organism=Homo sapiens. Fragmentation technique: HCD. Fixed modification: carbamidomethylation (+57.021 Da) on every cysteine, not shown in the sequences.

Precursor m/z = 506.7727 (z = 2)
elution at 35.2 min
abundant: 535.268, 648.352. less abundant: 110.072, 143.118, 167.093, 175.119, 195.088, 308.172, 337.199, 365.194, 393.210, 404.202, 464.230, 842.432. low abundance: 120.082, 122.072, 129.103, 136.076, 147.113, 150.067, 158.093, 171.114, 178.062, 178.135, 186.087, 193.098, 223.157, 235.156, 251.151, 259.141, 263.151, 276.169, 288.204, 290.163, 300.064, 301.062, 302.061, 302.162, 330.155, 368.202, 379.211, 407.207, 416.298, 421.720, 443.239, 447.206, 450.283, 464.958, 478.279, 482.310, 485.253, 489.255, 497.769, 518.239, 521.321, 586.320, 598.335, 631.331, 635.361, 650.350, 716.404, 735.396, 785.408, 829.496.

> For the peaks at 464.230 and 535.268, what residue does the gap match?
That is a gap of 71.038, so it matches alanine (A) (residue mass 71.037).

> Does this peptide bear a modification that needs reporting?
No, none to report.

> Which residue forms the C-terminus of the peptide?
Arginine (R).

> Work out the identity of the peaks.
175.119 (y1 +R); 276.169 (y2 +T); 407.207 (y3 +M); 464.230 (y4 +G); 535.268 (y5 +A); 648.352 (y6 +L); 785.408 (y7 +H); 393.210 (y7++); 842.432 (y8 +G); 421.720 (y8++); 171.114 (b2 +GI); 365.194 (b4 +GH); 478.279 (b5 +L); 158.093 (y1-NH3); 259.141 (y2-NH3); 447.206 (y4-NH3); 518.239 (y5-NH3); 631.331 (y6-NH3); 143.118 (a2); 337.199 (a4); 450.283 (a5); 497.769 (parent-H2O++); 167.093 (GH-CO internal); 195.088 (GH internal); 223.157 (HL-CO internal); 251.151 (HL internal); 308.172 (IGH internal); 379.211 (GHLA internal); 110.072 (immonium H)

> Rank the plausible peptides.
{"GIGHLAGMTR": "99%"}